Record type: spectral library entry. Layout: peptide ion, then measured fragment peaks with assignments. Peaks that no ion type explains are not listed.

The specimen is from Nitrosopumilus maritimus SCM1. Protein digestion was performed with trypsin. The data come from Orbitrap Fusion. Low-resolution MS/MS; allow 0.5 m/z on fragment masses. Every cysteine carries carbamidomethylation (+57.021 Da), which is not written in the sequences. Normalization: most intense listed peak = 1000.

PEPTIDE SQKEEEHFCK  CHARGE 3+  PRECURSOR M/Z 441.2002
(120.0,168) "immonium F"
(129.1,1000) "y1-H2O+"
(147.1,307) "y1+"
(188.1,176) "a2+"
(198.1,80) "b2-H2O+"
(199.1,197) "b2-NH3+"
(216.1,330) "b2+"
(289.2,77) "y2-H2O+"
(296.1,317) "y4++"
(307.2,421) "y2+"
(435.4,383) "precursor-H2O+++"
(454.3,654) "y3+"
(489.7,127) "y7++"
(499.3,77) "b8-H2O++"
(508.2,84) "b8++"
(553.8,650) "y8++"
(591.3,282) "y4+"
(602.3,93) "b5+"
(720.3,98) "y5+"
(832.4,96) "y6-NH3+"
(849.4,259) "y6+"
(978.4,325) "y7+"
(979.4,247) "y7+ iso1"
Chance of being right: 99%

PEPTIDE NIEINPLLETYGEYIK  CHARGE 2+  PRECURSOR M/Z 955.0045
(200.1,675) "a2+"
(211.1,108) "b2-NH3+"
(228.1,787) "b2+"
(242.2,211) "y2-H2O+"
(260.2,96) "y2+"
(339.2,135) "b3-H2O+"
(357.2,1000) "b3+"
(470.3,154) "b4+"
(534.3,348) "y4-H2O+"
(556.4,112) "a5+"
(567.3,146) "b5-NH3+"
(609.3,141) "y5+"
(663.3,126) "b6-H2O+"
(772.4,107) "y6+"
(873.5,127) "y7+"
(1002.6,260) "y8+"
(1003.6,117) "y8+ iso1"
(1115.6,214) "y9+"
(1116.7,150) "y9+ iso1"
(1325.7,739) "y11+"
(1339.8,198) "b12-H2O+"
(1439.8,347) "y12+"
(1552.8,108) "y13+"
(1681.9,105) "y14+"
Chance of being right: 99%

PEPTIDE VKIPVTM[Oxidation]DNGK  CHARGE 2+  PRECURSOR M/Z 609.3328
(129.1,899) "y1-H2O+"
(147.1,213) "y1+"
(187.1,111) "y2-NH3+"
(204.2,108) "y2+"
(211.1,77) "b2-NH3+"
(228.2,587) "b2+"
(301.2,85) "y3-NH3+"
(318.2,83) "y3+"
(323.3,165) "b3-H2O+"
(341.3,456) "b3+"
(439.3,76) "y8++"
(559.7,76) "y10++"
(600.4,128) "precursor-H2O++"
(681.4,92) "y6+"
(877.4,1000) "y8+"
(878.4,469) "y8+ iso1"
(990.5,293) "y9+"
(991.5,104) "y9+ iso1"
(1118.5,103) "y10+"
(1119.6,91) "y10+ iso1"
Chance of being right: 99%

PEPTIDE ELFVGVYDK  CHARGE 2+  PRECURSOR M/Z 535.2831
(120.1,663) "immonium F"
(129.1,417) "y1-H2O+"
(136.1,68) "immonium Y"
(147.1,173) "y1+"
(215.2,559) "a2+"
(225.2,75) "b2-H2O+"
(243.2,213) "b2+"
(262.2,181) "y2+"
(372.2,179) "b3-H2O+"
(390.3,54) "b3+"
(407.3,123) "y3-H2O+"
(425.2,332) "y3+"
(426.3,77) "y3+ iso1"
(524.3,82) "y4+"
(528.4,53) "b5-H2O+"
(581.4,1000) "y5+"
(680.4,430) "y6+"
(681.4,165) "y6+ iso1"
(827.5,447) "y7+"
(828.4,174) "y7+ iso1"
Chance of being right: 99%

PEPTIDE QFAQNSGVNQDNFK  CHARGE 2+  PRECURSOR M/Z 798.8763
(129.1,103) "y1-H2O+"
(147.1,138) "y1+"
(248.2,548) "a2+"
(258.2,148) "b2-H2O+"
(259.1,153) "b2-NH3+"
(276.2,392) "b2+"
(294.3,161) "y2+"
(329.2,165) "b3-H2O+"
(330.2,373) "b3-NH3+"
(347.2,470) "b3+"
(391.3,102) "y3-NH3+"
(408.3,273) "y3+"
(457.3,130) "b4-H2O+"
(475.3,75) "b4+"
(523.3,298) "y4+"
(524.3,52) "y4+ iso1"
(571.3,93) "b5-H2O+"
(572.3,128) "b5-NH3+"
(634.3,91) "y5-NH3+"
(651.4,175) "y5+"
(652.3,80) "y5+ iso1"
(659.4,102) "b6-NH3+"
(715.3,53) "b7-H2O+"
(748.4,149) "y6-NH3+"
(765.4,764) "y6+"
(766.4,170) "y6+ iso1"
(789.9,1000) "precursor-H2O++"
(814.4,62) "b8-H2O+"
(864.5,113) "y7+"
(865.5,58) "y7+ iso1"
(904.4,58) "y8-NH3+"
(921.5,571) "y8+"
(922.5,176) "y8+ iso1"
(991.5,75) "y9-NH3+"
(1008.5,760) "y9+"
(1009.5,221) "y9+ iso1"
(1104.6,60) "y10-H2O+"
(1105.6,243) "y10-NH3+"
(1106.5,105) "y10-NH3+ iso1"
(1122.6,745) "y10+"
(1123.6,348) "y10+ iso1"
(1171.6,93) "b11-H2O+"
(1232.6,58) "y11-H2O+"
(1233.6,276) "y11-NH3+"
(1234.6,147) "y11-NH3+ iso1"
(1250.6,208) "y11+"
(1251.6,116) "y11+ iso1"
(1285.6,76) "b12-H2O+"
(1286.6,83) "b12-NH3+"
(1304.7,106) "y12-NH3+"
(1321.7,603) "y12+"
(1322.7,283) "y12+ iso1"
Chance of being right: 99%

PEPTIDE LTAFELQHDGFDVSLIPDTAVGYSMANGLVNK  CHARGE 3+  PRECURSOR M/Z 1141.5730
(187.1,110) "a2+"
(215.1,106) "b2+"
(261.2,185) "y2+"
(268.2,95) "b3-H2O+"
(360.3,151) "y3+"
(456.3,134) "y4-NH3+"
(530.4,194) "y5+"
(562.3,105) "b5+"
(644.4,95) "y6+"
(687.9,296) "b12++"
(698.5,120) "y7-NH3+"
(715.4,280) "y7+"
(716.5,146) "y7+ iso1"
(771.9,465) "b14-H2O++"
(780.9,131) "b14++"
(818.9,186) "y16++"
(829.4,116) "y8-NH3+"
(846.4,121) "y8+"
(933.5,281) "y9+"
(934.5,215) "y9+ iso1"
(940.5,163) "b8+"
(1096.6,133) "y10+"
(1112.5,95) "b10+"
(1153.6,652) "y11+"
(1154.6,498) "y11+ iso1"
(1252.7,271) "y12+"
(1253.6,194) "y12+ iso1"
(1259.7,147) "b11+"
(1260.7,140) "b11+ iso1"
(1280.2,117) "b24-H2O++"
(1374.7,205) "b12+ or y26++"
(1473.8,146) "b13+"
(1474.7,121) "b13+ iso1"
(1542.8,176) "b14-H2O+"
(1636.8,854) "y16+"
(1637.8,1000) "y16+ iso1"
(1673.8,162) "b15+"
(1674.9,125) "b15+ iso1"
(1787.0,333) "b16+"
(1787.9,370) "b16+ iso1"
Chance of being right: 99%